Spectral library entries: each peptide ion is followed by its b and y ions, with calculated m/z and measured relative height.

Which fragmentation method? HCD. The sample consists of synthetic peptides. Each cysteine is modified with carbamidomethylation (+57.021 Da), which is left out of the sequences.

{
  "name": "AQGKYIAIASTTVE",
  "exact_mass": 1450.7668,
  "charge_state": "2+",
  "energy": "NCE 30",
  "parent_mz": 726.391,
  "ms2": [[845.488, 100, "b8"], [247.129, 95, "y2"], [458.766, 80, "b9²⁺"], [916.525, 74, "b9"], [732.404, 71, "b7"], [148.060, 57, "y1"], [423.248, 48, "b8²⁺"], [502.282, 46, "b10²⁺"], [661.367, 46, "b6"], [200.103, 39, "b2"], [1003.557, 25, "b10"], [348.177, 19, "y3"], [548.283, 18, "b5"], [449.224, 14, "y4"], [385.219, 11, "b4"], [607.293, 10, "y6"], [1104.605, 9, "b11"], [1205.652, 9, "b12"], [536.256, 8, "y5"], [366.706, 7, "b7²⁺"], [1252.678, 6, "y12"], [257.124, 4, "b3"], [791.415, 3, "y8"]]
}

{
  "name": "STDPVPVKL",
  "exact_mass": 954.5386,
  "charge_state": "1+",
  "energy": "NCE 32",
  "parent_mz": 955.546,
  "ms2": [[456.318, 100, "y4"], [260.197, 49, "y2"], [652.439, 38, "y6"], [401.167, 20, "b4"], [500.235, 11, "b5"], [304.114, 7, "b3"], [696.356, 6, "b7"], [359.265, 5, "y3"], [555.386, 4, "y5"]]
}

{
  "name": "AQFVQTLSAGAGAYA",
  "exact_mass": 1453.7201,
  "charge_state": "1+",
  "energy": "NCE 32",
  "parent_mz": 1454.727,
  "ms2": [[347.171, 100, "b3"], [200.103, 88, "b2"], [446.240, 34, "b4"], [675.346, 21, "b6"], [574.298, 15, "b5"], [788.430, 10, "b7"], [253.118, 6, "y2"]]
}

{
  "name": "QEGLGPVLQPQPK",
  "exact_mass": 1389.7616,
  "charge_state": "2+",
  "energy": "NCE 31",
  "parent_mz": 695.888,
  "ms2": [[469.277, 100, "y4"], [963.562, 88, "y9"], [244.166, 79, "y2"], [906.541, 55, "y8"], [258.108, 44, "b2"], [1133.668, 36, "y11"], [710.420, 35, "y6"], [315.130, 33, "b3"], [453.774, 25, "y8²⁺"], [147.113, 22, "y1"], [597.336, 18, "y5"], [428.214, 13, "b4"], [482.285, 13, "y9²⁺"], [485.235, 12, "b5"], [1076.646, 8, "y10"], [809.488, 6, "y7"], [372.224, 4, "y3"]]
}

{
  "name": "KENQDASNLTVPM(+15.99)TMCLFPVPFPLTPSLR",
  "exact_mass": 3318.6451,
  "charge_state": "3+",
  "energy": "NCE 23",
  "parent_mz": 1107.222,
  "ms2": [[1223.715, 100, "y11"], [1200.585, 71, "b11"], [1027.594, 49, "y9"], [1101.517, 31, "b10"], [1060.541, 31, "y18²⁺"], [472.288, 21, "y4"], [783.472, 21, "y7"], [514.300, 20, "y9²⁺"], [1370.783, 17, "y12"], [1048.976, 10, "b18²⁺"], [175.119, 9, "y1"], [685.895, 7, "y12²⁺"], [612.361, 7, "y11²⁺"], [573.336, 6, "y5"], [392.240, 6, "y7²⁺"], [1374.166, 6, "b24²⁺"], [1643.898, 5, "y14"], [1531.761, 5, "y27²⁺"], [975.442, 4, "b17²⁺"], [1596.282, 4, "y28²⁺"]]
}

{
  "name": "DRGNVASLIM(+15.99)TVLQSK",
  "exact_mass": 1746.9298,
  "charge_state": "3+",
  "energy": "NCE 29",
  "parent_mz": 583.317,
  "ms2": [[813.421, 100, "b8"], [822.439, 79, "y7"], [700.337, 64, "b7"], [675.404, 55, "y6"], [475.287, 36, "y4"], [935.523, 27, "y8"], [926.505, 26, "b9"], [542.268, 26, "b5"], [613.305, 21, "b6"], [234.145, 19, "y2"], [574.356, 18, "y5"], [362.203, 15, "y3"], [468.265, 14, "y8²⁺"], [350.672, 12, "b7²⁺"], [411.723, 10, "y7²⁺"], [407.214, 9, "b8²⁺"], [147.113, 7, "y1"], [463.756, 6, "b9²⁺"], [1135.639, 6, "y10"], [443.200, 5, "b4"], [307.156, 5, "b6²⁺"], [537.274, 4, "b10²⁺"], [1174.589, 2, "b11"], [524.807, 1, "y9²⁺"], [1048.607, 1, "y9"], [1073.541, 1, "b10"], [271.638, 1, "b5²⁺"]]
}

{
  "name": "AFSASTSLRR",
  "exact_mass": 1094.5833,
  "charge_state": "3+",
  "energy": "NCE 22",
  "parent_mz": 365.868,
  "ms2": [[439.246, 100, "y8²⁺"], [512.780, 11, "y9²⁺"], [395.730, 8, "y7²⁺"], [219.113, 5, "b2"], [360.212, 5, "y6²⁺"], [175.119, 1, "y1"], [306.145, 1, "b3"], [316.696, 1, "y5²⁺"], [719.416, 1, "y6"], [531.336, 1, "y4"], [266.172, 1, "y4²⁺"], [444.304, 1, "y3"], [632.384, 1, "y5"], [331.220, 1, "y2"]]
}

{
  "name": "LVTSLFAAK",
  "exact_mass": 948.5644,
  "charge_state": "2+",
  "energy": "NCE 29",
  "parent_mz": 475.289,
  "ms2": [[737.419, 100, "y7"], [213.160, 32, "b2"], [636.372, 14, "y6"], [147.113, 9, "y1"], [836.488, 9, "y8"], [436.255, 6, "y4"], [549.340, 5, "y5"], [289.187, 4, "y3"], [218.150, 4, "y2"], [369.213, 2, "y7²⁺"], [314.207, 2, "b3"]]
}

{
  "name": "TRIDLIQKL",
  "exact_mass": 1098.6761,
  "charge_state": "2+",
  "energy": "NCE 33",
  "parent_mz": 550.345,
  "ms2": [[840.494, 100, "b7"], [712.435, 90, "b6"], [599.351, 64, "b5"], [260.197, 35, "y2"], [486.267, 25, "b4"], [968.589, 5, "b8"], [388.255, 5, "y3"], [729.451, 4, "y6"], [258.156, 2, "b2"], [132.102, 2, "y1"], [614.424, 2, "y5"], [501.340, 1, "y4"], [300.179, 1, "b5²⁺"]]
}

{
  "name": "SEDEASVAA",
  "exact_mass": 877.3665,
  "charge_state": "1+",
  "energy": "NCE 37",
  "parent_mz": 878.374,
  "ms2": [[332.109, 100, "b3"], [217.082, 90, "b2"], [461.151, 27, "b4"], [161.092, 13, "y2"], [532.189, 8, "b5"], [619.221, 5, "b6"]]
}

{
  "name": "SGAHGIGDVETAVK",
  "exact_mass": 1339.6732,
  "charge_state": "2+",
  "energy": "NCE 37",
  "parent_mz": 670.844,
  "ms2": [[147.113, 100, "y1"], [410.178, 87, "b5"], [988.531, 79, "y10"], [695.311, 78, "b8"], [794.379, 63, "b9"], [353.157, 62, "b4"], [246.181, 61, "y2"], [923.422, 60, "b10"], [563.299, 56, "y11²⁺"], [818.425, 50, "y8"], [523.262, 50, "b6"], [418.266, 46, "y4"], [1095.506, 35, "b12"], [317.218, 30, "y3"], [1024.469, 22, "b11"], [646.377, 21, "y6"], [580.284, 20, "b7"], [547.309, 19, "y5"], [462.215, 19, "b10²⁺"], [931.509, 18, "y9"], [512.738, 15, "b11²⁺"], [145.061, 15, "b2"], [348.159, 10, "b8²⁺"], [397.693, 9, "b9²⁺"], [1194.575, 9, "b13"], [761.404, 7, "y7"], [1125.590, 6, "y11"]]
}

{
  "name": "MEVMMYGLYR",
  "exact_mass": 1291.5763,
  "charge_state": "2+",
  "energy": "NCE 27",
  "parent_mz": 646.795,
  "ms2": [[261.090, 100, "b2"], [933.432, 92, "y7"], [1032.500, 89, "y8"], [802.392, 70, "y6"], [671.351, 54, "y5"], [360.159, 53, "b3"], [508.288, 28, "y4"], [1161.543, 20, "y9"], [491.199, 8, "b4"], [338.182, 6, "y2"], [175.119, 5, "y1"], [451.266, 4, "y3"], [622.240, 2, "b5"], [516.754, 2, "y8²⁺"], [467.220, 2, "y7²⁺"], [401.699, 1, "y6²⁺"]]
}